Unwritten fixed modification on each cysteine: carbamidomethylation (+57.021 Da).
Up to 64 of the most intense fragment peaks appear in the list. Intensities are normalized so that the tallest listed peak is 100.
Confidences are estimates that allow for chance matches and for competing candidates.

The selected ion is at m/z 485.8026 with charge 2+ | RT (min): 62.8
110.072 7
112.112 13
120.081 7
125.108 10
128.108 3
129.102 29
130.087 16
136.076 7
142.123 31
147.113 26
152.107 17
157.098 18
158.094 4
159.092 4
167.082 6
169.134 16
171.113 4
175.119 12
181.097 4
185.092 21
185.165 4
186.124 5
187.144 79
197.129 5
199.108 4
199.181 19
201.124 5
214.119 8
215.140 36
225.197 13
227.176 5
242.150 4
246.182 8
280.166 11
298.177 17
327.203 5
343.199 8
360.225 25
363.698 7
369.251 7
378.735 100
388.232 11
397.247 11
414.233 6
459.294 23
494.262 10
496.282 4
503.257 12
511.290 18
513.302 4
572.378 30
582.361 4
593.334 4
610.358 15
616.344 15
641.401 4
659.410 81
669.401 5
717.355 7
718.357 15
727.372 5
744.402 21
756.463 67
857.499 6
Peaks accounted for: {"129.102": "y1-H2O", "130.087": "y1-NH3", "147.113": "y1", "157.098": "internal PS-CO", "167.082": "internal PS-H2O", "171.113": "internal TP-CO", "181.097": "internal TP-H2O", "185.092": "internal PS", "186.124": "internal VN-CO", "187.144": "a2", "197.129": "b2-H2O", "199.108": "internal TP", "201.124": "internal SL", "214.119": "internal VN", "215.140": "b2", "246.182": "y2", "280.166": "internal PSL-H2O", "298.177": "internal PSL", "327.203": "internal LVN", "343.199": "y3-NH3", "360.225": "y3", "378.735": "y7++", "397.247": "internal PSLV", "414.233": "internal SLVN", "459.294": "y4", "511.290": "internal PSLVN", "572.378": "y5", "610.358": "internal PSLVNV", "641.401": "y6-H2O", "659.410": "y6", "756.463": "y7"}
Plausible peptides:
1. LTPSLVNVK: 99%
Formula: C44H79N11O13 | Theoretical neutral mass: 969.5859 Da | Error: +4.9 ppm | Explained intensity: 69% | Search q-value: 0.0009 | Precursor neutral mass: 969.591 Da | Residues whose order the peaks leave open: L1-T2

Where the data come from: The origin of the sample is Bombyx mori. Sample conditions: material: whole animal; time: pupa, day 3 post-pupation; stage: pupa. The digest was prepared with trypsin. Instrument = Orbitrap Exploris 480; fragmentation = HCD.